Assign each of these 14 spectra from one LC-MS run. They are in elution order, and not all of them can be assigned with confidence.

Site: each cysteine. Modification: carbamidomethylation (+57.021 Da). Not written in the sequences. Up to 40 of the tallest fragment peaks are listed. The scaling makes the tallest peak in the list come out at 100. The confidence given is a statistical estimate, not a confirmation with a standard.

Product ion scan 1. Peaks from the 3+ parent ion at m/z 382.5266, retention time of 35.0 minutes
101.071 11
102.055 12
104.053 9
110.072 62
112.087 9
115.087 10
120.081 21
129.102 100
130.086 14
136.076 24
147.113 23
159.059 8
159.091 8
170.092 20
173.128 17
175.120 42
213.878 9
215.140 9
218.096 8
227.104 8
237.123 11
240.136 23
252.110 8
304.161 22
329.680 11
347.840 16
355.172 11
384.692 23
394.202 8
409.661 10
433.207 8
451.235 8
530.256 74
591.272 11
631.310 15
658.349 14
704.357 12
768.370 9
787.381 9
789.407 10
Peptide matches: {"NMLEKPEER": "99%"}
Mods: none; Theoretical neutral mass: 1144.5547 Da; Share of listed intensity explained: 31%; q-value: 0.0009
Identified fragments: imm. E at 102.06, imm. M at 104.05, imm. R-NH3 at 112.09, y1 at 175.12, a2 at 218.10, y2 at 304.16, y5++ at 329.68, y6++ at 394.20, y3 at 433.21, y4 at 530.26, y5 at 658.35, y6 at 787.38

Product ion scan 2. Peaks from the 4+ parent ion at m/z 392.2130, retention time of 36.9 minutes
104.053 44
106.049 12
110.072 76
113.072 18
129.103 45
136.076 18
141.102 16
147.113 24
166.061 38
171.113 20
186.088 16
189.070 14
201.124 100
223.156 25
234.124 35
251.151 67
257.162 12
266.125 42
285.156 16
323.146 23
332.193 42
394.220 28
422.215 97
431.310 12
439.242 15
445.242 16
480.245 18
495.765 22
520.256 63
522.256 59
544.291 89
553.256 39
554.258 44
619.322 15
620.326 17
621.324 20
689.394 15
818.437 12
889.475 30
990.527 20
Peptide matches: {"DLLHPTAEEEKRK": "99%"}
Mods: none; Theoretical neutral mass: 1564.8209 Da; Share of listed intensity explained: 35%; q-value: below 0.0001
Identified fragments: imm. H at 110.07, y1-H2O at 129.10, y1 at 147.11, a2 at 201.12, y3 at 431.31, y7++ at 445.24, y8++ at 495.77, y9++ at 544.29, y5 at 689.39, y6 at 818.44, y7 at 889.48, y8 at 990.53

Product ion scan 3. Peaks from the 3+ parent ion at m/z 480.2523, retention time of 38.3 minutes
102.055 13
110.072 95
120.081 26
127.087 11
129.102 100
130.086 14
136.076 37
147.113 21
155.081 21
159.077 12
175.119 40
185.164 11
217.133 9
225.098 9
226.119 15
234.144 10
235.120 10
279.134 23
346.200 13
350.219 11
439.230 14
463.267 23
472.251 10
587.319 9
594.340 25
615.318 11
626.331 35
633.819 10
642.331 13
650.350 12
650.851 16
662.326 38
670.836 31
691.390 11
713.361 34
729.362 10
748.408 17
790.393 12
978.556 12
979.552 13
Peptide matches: {"KVGSFGDGPGAYKR": "90%"}
Mods: none; Theoretical neutral mass: 1437.7365 Da; Share of listed intensity explained: 20%; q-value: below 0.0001
Identified fragments: imm. F at 120.08, imm. Y at 136.08, y1 at 175.12, y6++ at 346.20, y5 at 594.34, y6 at 691.39, y7 at 748.41

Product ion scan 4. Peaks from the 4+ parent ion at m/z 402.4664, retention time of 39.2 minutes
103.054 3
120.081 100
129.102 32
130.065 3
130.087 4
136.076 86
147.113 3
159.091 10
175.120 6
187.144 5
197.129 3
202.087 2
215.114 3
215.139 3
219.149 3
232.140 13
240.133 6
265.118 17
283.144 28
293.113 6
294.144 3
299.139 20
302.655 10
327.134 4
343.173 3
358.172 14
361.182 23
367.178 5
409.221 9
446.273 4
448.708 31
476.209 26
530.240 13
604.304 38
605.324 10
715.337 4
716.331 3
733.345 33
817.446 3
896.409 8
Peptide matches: {"TTLEEGKKDPVAYR": "60%"}
Identified fragments: imm. Y at 136.08, y1 at 175.12, y3 at 409.22

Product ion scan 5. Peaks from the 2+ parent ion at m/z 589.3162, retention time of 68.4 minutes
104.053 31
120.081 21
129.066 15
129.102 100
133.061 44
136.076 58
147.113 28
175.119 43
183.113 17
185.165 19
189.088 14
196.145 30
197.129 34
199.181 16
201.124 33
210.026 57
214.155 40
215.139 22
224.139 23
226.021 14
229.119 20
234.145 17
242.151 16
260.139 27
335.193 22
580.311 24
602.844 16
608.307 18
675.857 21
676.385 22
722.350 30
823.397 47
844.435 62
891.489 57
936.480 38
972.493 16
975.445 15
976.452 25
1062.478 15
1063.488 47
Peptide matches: {"QLLTNCLTSK": "99%"}
Mods: only the fixed ones; Theoretical neutral mass: 1176.6173 Da; Share of listed intensity explained: 33%; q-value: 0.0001
Identified fragments: y1-H2O at 129.10, y1 at 147.11, a2 at 214.16, b2-H2O at 224.14, y2 at 234.15, b2 at 242.15, y3 at 335.19, prec-H2O++ at 580.31, y5 at 608.31, y6 at 722.35, y7 at 823.40, y8 at 936.48

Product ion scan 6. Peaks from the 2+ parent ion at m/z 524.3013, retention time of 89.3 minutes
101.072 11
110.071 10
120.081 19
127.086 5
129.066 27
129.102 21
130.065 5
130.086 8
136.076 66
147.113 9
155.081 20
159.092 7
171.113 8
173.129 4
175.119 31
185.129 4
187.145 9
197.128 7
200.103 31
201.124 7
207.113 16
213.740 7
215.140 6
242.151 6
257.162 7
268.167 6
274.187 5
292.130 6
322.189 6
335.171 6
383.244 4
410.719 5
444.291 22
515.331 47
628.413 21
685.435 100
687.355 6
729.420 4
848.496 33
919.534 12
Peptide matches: {"GAAYGLAGLVR": "99%"}
Mods: none; Theoretical neutral mass: 1046.5873 Da; Share of listed intensity explained: 69%; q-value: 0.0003
Identified fragments: a2 at 101.07, b2 at 129.07, imm. Y at 136.08, internal-GL at 171.11, y1 at 175.12, internal-LA at 185.13, b3 at 200.10, internal-GLA at 242.15, y2-NH3 at 257.16, y2 at 274.19, internal-AYG at 292.13, y4 at 444.29, y5 at 515.33, y6 at 628.41, y7 at 685.44, y8 at 848.50, y9 at 919.53

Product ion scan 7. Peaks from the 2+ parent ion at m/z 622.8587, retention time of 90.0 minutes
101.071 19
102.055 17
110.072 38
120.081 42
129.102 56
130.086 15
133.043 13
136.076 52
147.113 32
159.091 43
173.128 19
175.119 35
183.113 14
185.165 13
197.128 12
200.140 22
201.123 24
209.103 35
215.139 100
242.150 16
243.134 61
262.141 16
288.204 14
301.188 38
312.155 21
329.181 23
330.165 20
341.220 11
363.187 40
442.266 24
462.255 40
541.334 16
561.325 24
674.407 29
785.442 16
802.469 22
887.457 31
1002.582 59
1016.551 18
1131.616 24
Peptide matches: {"IESLQLVVTDK": "99%"}
Mods: none; Theoretical neutral mass: 1243.7024 Da; Share of listed intensity explained: 64%; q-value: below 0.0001
Identified fragments: imm. Q at 101.07, imm. E at 102.06, y1-H2O at 129.10, y1-NH3 at 130.09, y1 at 147.11, internal-SL-CO at 173.13, internal-SL-H2O at 183.11, internal-SL at 201.12, a2 at 215.14, internal-LQ at 242.15, b2 at 243.13, y2 at 262.14, b3-H2O at 312.16, internal-SLQ at 329.18, b3 at 330.17, internal-QLV at 341.22, y3 at 363.19, internal-SLQL at 442.27, y4 at 462.26, y5 at 561.33, y6 at 674.41, y7-NH3 at 785.44, y7 at 802.47, y9 at 1002.58, y10 at 1131.62

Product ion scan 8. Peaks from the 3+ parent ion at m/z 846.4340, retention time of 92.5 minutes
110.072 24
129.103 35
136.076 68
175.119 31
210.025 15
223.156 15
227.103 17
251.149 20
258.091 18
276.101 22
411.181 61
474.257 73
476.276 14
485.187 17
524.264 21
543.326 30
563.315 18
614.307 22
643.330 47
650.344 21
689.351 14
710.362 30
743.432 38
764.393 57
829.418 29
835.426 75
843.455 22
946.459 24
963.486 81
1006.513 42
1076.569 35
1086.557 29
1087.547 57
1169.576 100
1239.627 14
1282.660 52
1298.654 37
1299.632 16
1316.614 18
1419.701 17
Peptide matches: {"KLGETLTPEEEAYLQANSSTSLR": "90%"}
Mods: none; Theoretical neutral mass: 2536.2657 Da; Share of listed intensity explained: 40%; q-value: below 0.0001
Identified fragments: imm. Y at 136.08, y1 at 175.12, y4 at 476.28, internal-PEEE at 485.19, y5 at 563.32, b11++ at 614.31, y6 at 650.34, b7 at 743.43, y7 at 764.39, y8 at 835.43, y9-NH3 at 946.46, y9 at 963.49, y10 at 1076.57, y11 at 1239.63, b12 at 1298.65

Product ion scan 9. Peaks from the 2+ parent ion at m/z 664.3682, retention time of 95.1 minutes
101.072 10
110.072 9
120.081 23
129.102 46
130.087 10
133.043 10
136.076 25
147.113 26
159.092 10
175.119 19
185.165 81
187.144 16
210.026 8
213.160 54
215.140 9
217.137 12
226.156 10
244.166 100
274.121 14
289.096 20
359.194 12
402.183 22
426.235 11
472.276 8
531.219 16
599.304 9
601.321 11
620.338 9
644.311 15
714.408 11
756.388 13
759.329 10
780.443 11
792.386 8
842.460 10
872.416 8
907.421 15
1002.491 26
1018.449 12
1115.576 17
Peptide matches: {"VIICQLEIDPK": "99%"}
Mods: only the fixed ones; Theoretical neutral mass: 1326.7217 Da; Share of listed intensity explained: 67%; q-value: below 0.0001
Identified fragments: imm. Q at 101.07, y1-H2O at 129.10, y1-NH3 at 130.09, imm. C(cam) at 133.04, y1 at 147.11, a2 at 185.17, b2 at 213.16, y2-H2O at 226.16, y2 at 244.17, internal-IC at 274.12, internal-CQ at 289.10, y3 at 359.19, internal-ICQ at 402.18, y4 at 472.28, internal-CQLE at 531.22, y5 at 601.32, y6 at 714.41, y7 at 842.46, y8 at 1002.49, y9 at 1115.58

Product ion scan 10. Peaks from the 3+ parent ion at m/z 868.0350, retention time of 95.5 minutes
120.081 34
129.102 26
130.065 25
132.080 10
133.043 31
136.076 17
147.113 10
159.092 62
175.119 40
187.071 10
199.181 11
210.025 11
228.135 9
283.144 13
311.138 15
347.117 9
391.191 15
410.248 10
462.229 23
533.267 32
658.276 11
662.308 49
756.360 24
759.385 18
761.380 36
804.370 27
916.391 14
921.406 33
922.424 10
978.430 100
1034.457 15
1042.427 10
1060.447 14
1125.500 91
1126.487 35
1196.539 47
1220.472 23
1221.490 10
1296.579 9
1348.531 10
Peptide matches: {"EVRDQGACGSCWAFGCVEAATDR": "99%"}
Mods: only the fixed ones; Theoretical neutral mass: 2601.0795 Da; Share of listed intensity explained: 69%; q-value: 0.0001
Identified fragments: imm. F at 120.08, imm. C(cam) at 133.04, imm. W at 159.09, y1 at 175.12, internal-CW at 347.12, y3 at 391.19, y4 at 462.23, y5 at 533.27, y6 at 662.31, b7 at 756.36, y7 at 761.38, b8 at 916.39, y8 at 921.41, y9 at 978.43, b10-H2O at 1042.43, b10 at 1060.45, y10 at 1125.50, y11 at 1196.54, b11 at 1220.47

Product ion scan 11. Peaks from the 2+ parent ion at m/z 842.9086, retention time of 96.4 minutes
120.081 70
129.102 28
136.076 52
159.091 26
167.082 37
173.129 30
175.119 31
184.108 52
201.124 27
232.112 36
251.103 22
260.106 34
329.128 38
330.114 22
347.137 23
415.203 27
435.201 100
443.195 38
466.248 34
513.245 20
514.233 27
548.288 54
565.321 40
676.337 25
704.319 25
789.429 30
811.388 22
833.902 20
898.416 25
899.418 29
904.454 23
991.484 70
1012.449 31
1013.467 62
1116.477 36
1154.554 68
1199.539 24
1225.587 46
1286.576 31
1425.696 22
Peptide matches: {"QMSLAYSDLQICQK": "99%"}
Mods: only the fixed ones; Theoretical neutral mass: 1683.7960 Da; Share of listed intensity explained: 57%; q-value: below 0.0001
Identified fragments: y1-H2O at 129.10, imm. Y at 136.08, internal-SL-CO at 173.13, internal-SL at 201.12, a2 at 232.11, b2 at 260.11, b3-H2O at 329.13, b3-NH3 at 330.11, b3 at 347.14, y3 at 435.20, b4-NH3 at 443.20, b5-H2O at 513.25, b5-NH3 at 514.23, y4 at 548.29, y5 at 676.34, y6 at 789.43, prec-H2O++ at 833.90, y7 at 904.45, y8 at 991.48, y9 at 1154.55, y10 at 1225.59, y12 at 1425.70
Looks chimeric with: YSFSWNSMDVGPHR (2+), giving y1 at 175.12, b2 at 251.10, y4 at 466.25, y5 at 565.32, y7 at 811.39, y8 at 898.42

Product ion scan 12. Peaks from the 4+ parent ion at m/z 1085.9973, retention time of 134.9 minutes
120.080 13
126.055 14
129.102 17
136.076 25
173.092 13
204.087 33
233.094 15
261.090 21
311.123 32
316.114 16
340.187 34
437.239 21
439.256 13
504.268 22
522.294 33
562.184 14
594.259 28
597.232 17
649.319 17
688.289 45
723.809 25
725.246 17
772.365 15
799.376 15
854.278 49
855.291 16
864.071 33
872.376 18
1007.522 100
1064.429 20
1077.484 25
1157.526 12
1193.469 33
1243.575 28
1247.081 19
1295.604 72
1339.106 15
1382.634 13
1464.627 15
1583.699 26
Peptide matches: {"MEDGEYEPLEVTALSSPPELPDVMKPQDSPSTHAQEQTAS": "90%"}
Mods: none; Theoretical neutral mass: 4339.9624 Da; Share of listed intensity explained: 55%; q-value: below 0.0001
Identified fragments: imm. Y at 136.08, internal-TA at 173.09, a2 at 233.09, b2 at 261.09, internal-EPL at 340.19, internal-PPEL at 437.24, internal-PLEV at 439.26, b5 at 562.18, internal-PPELPD at 649.32, b6 at 725.25, y22+++ at 799.38, b7 at 854.28, y24+++ at 864.07, b9 at 1064.43, y20++ at 1077.48, b10 at 1193.47, y12 at 1243.58, y23++ at 1247.08, y24++ at 1295.60, y25++ at 1339.11, y26++ at 1382.63, b13 at 1464.63, y15 at 1583.70

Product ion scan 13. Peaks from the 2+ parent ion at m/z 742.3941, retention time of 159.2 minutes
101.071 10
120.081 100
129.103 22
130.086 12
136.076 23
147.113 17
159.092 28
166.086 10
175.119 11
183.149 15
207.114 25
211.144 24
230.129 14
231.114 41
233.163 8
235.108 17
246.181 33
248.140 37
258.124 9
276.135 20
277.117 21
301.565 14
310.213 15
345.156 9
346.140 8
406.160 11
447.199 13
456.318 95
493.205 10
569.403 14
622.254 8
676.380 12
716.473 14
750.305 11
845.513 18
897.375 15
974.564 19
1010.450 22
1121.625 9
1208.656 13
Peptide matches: {"QFSFEEFLPIVK": "99%"}
Mods: none; Theoretical neutral mass: 1482.7759 Da; Share of listed intensity explained: 76%; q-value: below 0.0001
Identified fragments: a1 at 101.07, imm. F at 120.08, y1-H2O at 129.10, y1-NH3 at 130.09, y1 at 147.11, internal-LP-CO at 183.15, internal-FS-CO at 207.11, internal-LP at 211.14, internal-FS at 235.11, y2 at 246.18, a2 at 248.14, b2-H2O at 258.12, b2 at 276.14, internal-FE at 277.12, internal-PIV at 310.21, b3-H2O at 345.16, b3-NH3 at 346.14, internal-FEE at 406.16, y4 at 456.32, b4-NH3 at 493.21, y5 at 569.40, b5-NH3 at 622.25, y6 at 716.47, b6-H2O at 750.31, y7 at 845.51, b7-H2O at 897.38, y8 at 974.56, y9 at 1121.63, y10 at 1208.66

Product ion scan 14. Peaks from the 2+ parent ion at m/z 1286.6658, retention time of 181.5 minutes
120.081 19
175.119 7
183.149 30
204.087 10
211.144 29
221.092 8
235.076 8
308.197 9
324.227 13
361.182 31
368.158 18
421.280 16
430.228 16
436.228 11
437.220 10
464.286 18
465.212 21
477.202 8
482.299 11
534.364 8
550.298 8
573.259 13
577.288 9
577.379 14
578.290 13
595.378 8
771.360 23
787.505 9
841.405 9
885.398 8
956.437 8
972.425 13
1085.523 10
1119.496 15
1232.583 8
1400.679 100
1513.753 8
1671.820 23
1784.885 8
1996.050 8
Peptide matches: {"GYFPLPIIGTLPFALSNPTPDGER": "90%"}
Mods: none; Theoretical neutral mass: 2571.3373 Da; Share of listed intensity explained: 72%; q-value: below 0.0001
Identified fragments: imm. F at 120.08, y1 at 175.12, internal-PL-CO at 183.15, internal-PL at 211.14, b2 at 221.09, internal-PLP at 308.20, internal-LPI at 324.23, y3 at 361.18, b3 at 368.16, internal-PLPI at 421.28, b4 at 465.21, internal-PLPII at 534.36, a5 at 550.30, y5 at 573.26, b5 at 578.29, internal-PIIGTL at 595.38, y7 at 771.36, y8 at 885.40, y9 at 972.43, y10 at 1085.52, y13 at 1400.68, y14 at 1513.75, y16 at 1671.82, y17 at 1784.89

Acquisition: Biological source: Dreissena rostriformis bugensis. Quagga mussels (Dreissena bugensis) were exposed for nine days to microplastic particles of polyamide, polyethylene terephthalate, polystyrene or polylactic acid, or to ground mussel shell as a natural particle control. Behaviour, antioxidant enzyme activity and the digestive gland proteome were compared between exposure groups. Recorded for this sample: material: digestive gland. Cleavage enzyme: trypsin. Spectra from Q Exactive HF-X.